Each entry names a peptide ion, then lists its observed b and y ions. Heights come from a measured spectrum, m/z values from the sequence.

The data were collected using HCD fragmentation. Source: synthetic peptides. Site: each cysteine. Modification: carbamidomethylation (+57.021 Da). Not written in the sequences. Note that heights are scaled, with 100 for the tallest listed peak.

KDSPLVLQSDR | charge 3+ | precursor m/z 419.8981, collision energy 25
175.119  13 = y1
244.129  3 = b2
253.122  4 = y4^2
271.153  2 = b5^2
290.146  4 = y2
309.664  18 = y5^2
320.687  3 = b6^2
331.161  5 = b3
359.198  1 = y6^2
377.178  50 = y3
377.229  2 = b7^2
428.214  13 = b4
505.237  100 = y4
541.298  68 = b5
618.321  69 = y5
640.366  76 = b6
717.389  10 = y6
753.451  6 = b7

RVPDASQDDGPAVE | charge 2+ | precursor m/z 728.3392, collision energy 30
148.060  20 = y1
247.129  48 = y2
256.177  41 = b2
415.219  16 = y4
435.209  2 = b8^2
468.257  16 = b4
472.240  7 = y5
492.723  4 = b9^2
521.233  26 = b10^2
539.294  18 = b5
569.760  68 = b11^2
587.267  4 = y6
605.278  69 = b12^2
626.326  11 = b6
654.813  15 = b13^2
754.384  15 = b7
869.411  15 = b8
984.438  29 = b9
1041.460  100 = b10
1200.501  5 = y12
1209.549  84 = b12
1308.618  6 = b13

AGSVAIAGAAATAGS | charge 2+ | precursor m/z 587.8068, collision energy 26
106.050  43 = y1
129.066  15 = b2
163.071  69 = y2
216.098  46 = b3
234.108  22 = y3
315.166  48 = b4
335.156  28 = y4
386.203  100 = b5
406.193  22 = y5
477.230  28 = y6
499.287  65 = b6
548.267  9 = y7
570.325  71 = b7
605.289  40 = y8
627.346  23 = b8
676.326  83 = y9
698.383  28 = b9
769.420  23 = b10
789.410  15 = y10
840.457  25 = b11
860.447  14 = y11
941.505  23 = b12
959.516  9 = y12

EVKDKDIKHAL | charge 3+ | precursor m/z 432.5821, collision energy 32
132.102  50 = y1
203.139  36 = y2
229.118  5 = b2
234.650  3 = y4^2
291.192  100 = y5^2
340.198  53 = y3
348.706  9 = y6^2
357.213  5 = b3
412.753  17 = y7^2
468.293  68 = y4
470.267  18 = y8^2
472.240  12 = b4
478.774  4 = b8^2
534.314  40 = y9^2
547.304  7 = b9^2
581.377  17 = y5
582.822  44 = b10^2
583.848  11 = y10^2
600.335  12 = b5
696.404  12 = y6
715.362  6 = b6
824.499  3 = y7
828.446  4 = b7
939.526  8 = y8

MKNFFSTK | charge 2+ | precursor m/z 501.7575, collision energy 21
147.113  5 = y1
248.160  3 = y2
260.143  32 = b2
335.193  7 = y3
374.186  7 = b3
436.237  27 = y7^2
482.261  9 = y4
521.254  3 = b4
629.329  14 = y5
668.323  3 = b5
743.372  100 = y6
755.354  2 = b6
856.402  3 = b7
871.467  15 = y7

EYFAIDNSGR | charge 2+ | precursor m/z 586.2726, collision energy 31
175.119  4 = y1
232.140  3 = y2
293.113  36 = b2
319.172  8 = y3
331.167  3 = y6^2
433.215  45 = y4
440.182  11 = b3
511.219  4 = b4
548.242  97 = y5
661.326  89 = y6
732.363  100 = y7
879.432  81 = y8

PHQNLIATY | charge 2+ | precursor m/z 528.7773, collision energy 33
182.081  100 = y1
235.119  35 = b2
239.114  3 = b4^2
283.129  70 = y2
295.656  15 = b5^2
352.198  7 = b6^2
363.178  15 = b3
477.220  35 = b4
590.305  96 = b5
703.389  40 = b6
774.426  38 = b7
875.473  9 = b8

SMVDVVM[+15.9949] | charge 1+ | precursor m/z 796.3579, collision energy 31
166.053  53 = y1
219.080  65 = b2
265.122  95 = y2
318.148  24 = b3
364.190  9 = y3
433.175  100 = b4
479.217  5 = y4
532.244  44 = b5
631.312  4 = b6

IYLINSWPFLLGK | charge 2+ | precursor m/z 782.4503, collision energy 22
147.113  4 = y1
204.134  34 = y2
277.155  64 = b2
317.218  17 = y3
390.239  80 = b3
430.302  5 = y4
503.323  28 = b4
531.293  3 = y9^2
577.371  2 = y5
587.835  9 = y10^2
617.366  21 = b5
644.377  32 = y11^2
674.424  53 = y6
704.398  10 = b6
725.908  14 = y12^2
860.503  35 = y7
890.477  16 = b7
947.535  63 = y8
1061.578  100 = y9
1134.598  3 = b9
1174.662  41 = y10
1247.682  7 = b10
1287.746  26 = y11
1360.766  10 = b11

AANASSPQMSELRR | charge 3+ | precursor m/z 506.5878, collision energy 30
143.081  17 = b2
175.119  8 = y1
257.124  11 = b3
328.162  3 = b4
444.304  2 = y3
460.243  16 = y7^2
508.769  29 = y8^2
552.285  34 = y9^2
573.347  16 = y4
595.801  87 = y10^2
631.320  59 = y11^2
660.379  1 = y5
688.341  100 = y12^2
723.860  9 = y13^2
791.419  1 = y6
1016.531  1 = y8

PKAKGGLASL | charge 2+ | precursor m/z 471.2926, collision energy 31
132.102  54 = y1
219.134  100 = y2
226.155  40 = b2
290.171  3 = y3
297.192  13 = b3
326.711  11 = b7^2
362.229  31 = b8^2
405.745  39 = b9^2
422.766  14 = y9^2
425.287  11 = b4
539.330  6 = b6
645.393  14 = y7
652.414  30 = b7
716.430  78 = y8
723.451  72 = b8
810.483  39 = b9
844.525  44 = y9

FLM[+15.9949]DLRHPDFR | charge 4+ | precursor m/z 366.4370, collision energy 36
175.119  13 = y1
261.160  1 = b2
267.637  17 = y4^2
314.175  2 = y7^3
322.187  100 = y2
336.167  2 = y5^2
414.217  1 = y6^2
437.214  23 = y3
470.759  15 = y7^2
528.273  4 = y8^2
534.267  12 = y4
671.326  5 = y5

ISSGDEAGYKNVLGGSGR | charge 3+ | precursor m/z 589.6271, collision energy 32
175.119  3 = y1
201.123  18 = b2
232.140  1 = y2
319.172  2 = y3
376.194  6 = y4
433.215  40 = y5
444.257  4 = y9^2
525.788  1 = y10^2
546.299  33 = y6
554.299  5 = y11^2
589.817  16 = y12^2
611.291  1 = b12^2
645.368  11 = y7
654.339  15 = y13^2
711.852  7 = y14^2
740.363  18 = y15^2
759.411  24 = y8
783.879  75 = y16^2
827.395  100 = y17^2
887.506  15 = y9
1050.569  6 = y10
1107.591  15 = y11
1122.506  1 = b11
1178.628  5 = y12
1221.575  2 = b12

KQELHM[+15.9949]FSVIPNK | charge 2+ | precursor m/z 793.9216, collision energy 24
147.113  5 = y1
261.156  3 = y2
358.208  100 = y3
386.203  2 = b3
471.293  10 = y4
499.287  4 = b4
544.781  2 = y9^2
558.779  3 = b9^2
570.361  1 = y5
601.324  2 = y10^2
615.321  7 = b10^2
636.346  5 = b5
657.393  3 = y6
663.847  2 = b11^2
720.869  7 = b12^2
729.874  14 = y12^2
783.382  2 = b6
804.461  3 = y7
930.450  2 = b7
951.497  3 = y8
1017.482  1 = b8
1088.556  6 = y9
1116.551  9 = b9
1201.640  5 = y10
1229.635  74 = b10
1330.682  3 = y11